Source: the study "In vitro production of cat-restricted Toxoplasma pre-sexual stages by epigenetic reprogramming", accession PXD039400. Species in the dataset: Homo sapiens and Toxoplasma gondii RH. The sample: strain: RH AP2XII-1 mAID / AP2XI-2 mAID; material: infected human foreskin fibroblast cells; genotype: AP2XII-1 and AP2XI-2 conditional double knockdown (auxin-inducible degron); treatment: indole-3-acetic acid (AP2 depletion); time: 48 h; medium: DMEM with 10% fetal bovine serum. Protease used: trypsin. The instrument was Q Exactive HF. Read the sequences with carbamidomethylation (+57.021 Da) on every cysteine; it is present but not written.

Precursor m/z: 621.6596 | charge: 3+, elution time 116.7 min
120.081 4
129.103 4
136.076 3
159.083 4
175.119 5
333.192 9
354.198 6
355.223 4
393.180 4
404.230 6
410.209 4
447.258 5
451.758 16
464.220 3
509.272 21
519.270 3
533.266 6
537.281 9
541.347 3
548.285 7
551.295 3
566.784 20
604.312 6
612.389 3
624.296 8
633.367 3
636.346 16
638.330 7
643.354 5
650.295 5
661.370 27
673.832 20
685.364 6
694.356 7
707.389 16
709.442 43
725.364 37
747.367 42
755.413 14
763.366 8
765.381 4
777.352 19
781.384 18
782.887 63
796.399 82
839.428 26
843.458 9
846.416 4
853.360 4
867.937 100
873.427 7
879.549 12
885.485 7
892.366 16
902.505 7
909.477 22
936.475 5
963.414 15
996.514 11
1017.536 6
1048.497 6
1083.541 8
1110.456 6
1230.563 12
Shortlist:
  KGLAFVDDDSLEEIRR, 99%
Elemental formula: C80H131N23O28; Monoisotopic mass: 1861.9534 Da; Share of listed intensity explained: 42%; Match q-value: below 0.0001; Measured neutral mass: 1861.957 Da
Peak identities: 120.081 immonium F, 175.119 y1, 451.758 y7++, 509.272 y8++, 566.784 y9++, 624.296 y10++, 673.832 y11++, 685.364 y5-NH3, 747.367 y12++, 782.887 y13++, 839.428 y14++, 867.937 y15++, 885.485 y7-NH3, 902.505 y7, 1017.536 y8, 1048.497 b10, 1230.563 y10-NH3
Another precursor seems to contribute: GTSSLASSFAWK (2+), giving 333.192 y2, 404.230 y3, 551.295 y4, 638.330 y5, 725.364 y6, 796.399 y7, 996.514 y9